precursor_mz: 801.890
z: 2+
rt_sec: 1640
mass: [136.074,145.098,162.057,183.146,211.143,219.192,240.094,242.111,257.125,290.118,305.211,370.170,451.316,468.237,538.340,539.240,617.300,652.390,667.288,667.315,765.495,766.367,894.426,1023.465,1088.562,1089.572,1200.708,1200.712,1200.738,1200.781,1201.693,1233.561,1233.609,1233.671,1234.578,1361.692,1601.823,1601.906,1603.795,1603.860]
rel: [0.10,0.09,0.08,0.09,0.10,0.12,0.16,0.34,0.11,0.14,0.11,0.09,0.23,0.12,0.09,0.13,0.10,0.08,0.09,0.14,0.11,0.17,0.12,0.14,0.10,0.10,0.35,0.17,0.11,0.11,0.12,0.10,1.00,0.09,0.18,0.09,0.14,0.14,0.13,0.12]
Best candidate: (ac)-AQQPLEQVQC(cam)FGR [0.99]
Cleavages seen: 7 of 12
Source protein: 40S ribosomal protein S16 (Ahy_B03g062439, A0A444ZU35)
Position in protein: 2-14
Stretches of unproven order: A1-Q2, P4-L5, C10-R13
Fragment assignments:
1233.609	y_10
242.111	b_2
766.367	y_6
1023.465	y_8
539.240	y_4
894.426	y_7
617.300	y_10++
667.288	y_5
370.170	b_3

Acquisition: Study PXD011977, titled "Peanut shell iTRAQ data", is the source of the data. Organism of origin: Arachis hypogaea. Recorded for this sample: run type: fraction series; material: shell; extract: high-pH reversed-phase peptide fraction; itraq channels: mixed treatment conditions. Digestion of the proteins employed trypsin. Source instrument: TripleTOF 5600.